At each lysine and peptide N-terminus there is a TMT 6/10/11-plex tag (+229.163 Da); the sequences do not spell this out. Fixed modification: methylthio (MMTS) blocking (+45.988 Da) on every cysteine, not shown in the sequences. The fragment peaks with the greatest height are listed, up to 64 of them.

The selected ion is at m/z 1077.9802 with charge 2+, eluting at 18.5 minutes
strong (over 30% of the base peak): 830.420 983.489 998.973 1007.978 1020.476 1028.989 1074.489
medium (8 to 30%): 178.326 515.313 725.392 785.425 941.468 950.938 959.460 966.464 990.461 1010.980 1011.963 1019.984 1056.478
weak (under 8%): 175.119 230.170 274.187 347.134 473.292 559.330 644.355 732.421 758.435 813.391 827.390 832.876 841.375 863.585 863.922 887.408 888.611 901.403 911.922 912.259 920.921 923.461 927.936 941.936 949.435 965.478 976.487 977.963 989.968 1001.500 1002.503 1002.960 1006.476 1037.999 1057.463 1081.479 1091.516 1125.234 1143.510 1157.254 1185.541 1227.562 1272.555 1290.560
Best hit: EREADEDS[+79.9663]EPEREVR (almost certain, 99%)
Calculated mass: 2153.9429 Da; Precursor mass error: +1.4 ppm; Bond coverage: 9 of 14; Taxon: Mus musculus; Measured neutral mass: 2153.946 Da
Peaks accounted for: 175.119 (y1) | 274.187 (y2) | 559.330 (y4) | 785.425 (y6) | 515.313 (b2) | 644.355 (b3) | 830.420 (b5) | 959.460 (b6) | 1074.489 (b7) | 983.489 (y8-H3PO4) | 1227.562 (y10-H3PO4) | 813.391 (b5-NH3) | 1056.478 (b7-H2O) | 1057.463 (b7-NH3) | 1143.510 (b8-H3PO4) | 1272.555 (b9-H3PO4) | 941.936 (b14-H3PO4 2+) | 1028.989 (precursor-H3PO4 2+) | 230.170 (cleaved tag)

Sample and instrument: Sample species: Mus musculus. For digestion, trypsin was used. The instrument was Orbitrap Fusion Lumos.